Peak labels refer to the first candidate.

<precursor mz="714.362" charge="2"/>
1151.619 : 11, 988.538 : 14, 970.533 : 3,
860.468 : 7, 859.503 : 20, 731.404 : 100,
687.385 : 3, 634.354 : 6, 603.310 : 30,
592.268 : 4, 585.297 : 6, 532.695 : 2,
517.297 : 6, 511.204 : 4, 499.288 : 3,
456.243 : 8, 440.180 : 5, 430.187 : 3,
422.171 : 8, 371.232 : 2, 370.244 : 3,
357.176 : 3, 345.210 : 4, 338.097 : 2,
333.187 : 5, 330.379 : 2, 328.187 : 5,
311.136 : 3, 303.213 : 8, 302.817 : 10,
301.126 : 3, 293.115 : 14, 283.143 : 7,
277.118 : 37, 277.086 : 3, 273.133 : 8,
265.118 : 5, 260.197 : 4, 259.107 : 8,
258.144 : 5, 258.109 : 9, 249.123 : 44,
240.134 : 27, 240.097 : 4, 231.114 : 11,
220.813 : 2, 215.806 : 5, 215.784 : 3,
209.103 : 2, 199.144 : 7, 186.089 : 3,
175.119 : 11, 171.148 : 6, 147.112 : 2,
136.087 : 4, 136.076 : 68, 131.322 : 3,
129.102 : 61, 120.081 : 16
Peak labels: 731.404 (y6), 136.076 (imm. Y), 129.102 (y1-18), 249.123 (a2), 277.118 (b2), 240.134 (internal-EK-18), 859.503 (y7), 120.081 (imm. F), 293.115 (internal-YE), 988.538 (y8), 1151.619 (y9), 456.243 (internal-EKPT), 422.171 (b3-18), 259.107 (b2-18), 303.213 (y2), 585.297 (internal-PTTER), 634.354 (y5), 440.180 (b3), 265.118 (internal-YE-28), 258.144 (internal-EK), 970.533 (y8-18), 147.112 (y1)
Candidate: EFYEKPTTERK
Match probability: 99%
Other contenders: nothing close
Molecular formula: C64H98N16O21 | Intensity explained: 71% | Bonds covered: 7 of 10 | Protein: Small ribosomal subunit protein bS21 (rpsU, B4EW58)

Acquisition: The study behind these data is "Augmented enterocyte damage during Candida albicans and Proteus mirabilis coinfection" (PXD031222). Species listed for the study: Candida albicans and Proteus mirabilis HI4320. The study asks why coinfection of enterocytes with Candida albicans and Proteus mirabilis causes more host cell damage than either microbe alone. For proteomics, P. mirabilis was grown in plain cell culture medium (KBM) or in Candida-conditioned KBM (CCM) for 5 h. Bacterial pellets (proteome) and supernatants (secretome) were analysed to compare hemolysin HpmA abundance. Sample details: strain: HI4320; medium: KBM cell culture medium; treatment: none (unconditioned medium); time: 5 h. The enzyme used for digestion was trypsin. The data come from Q Exactive HF.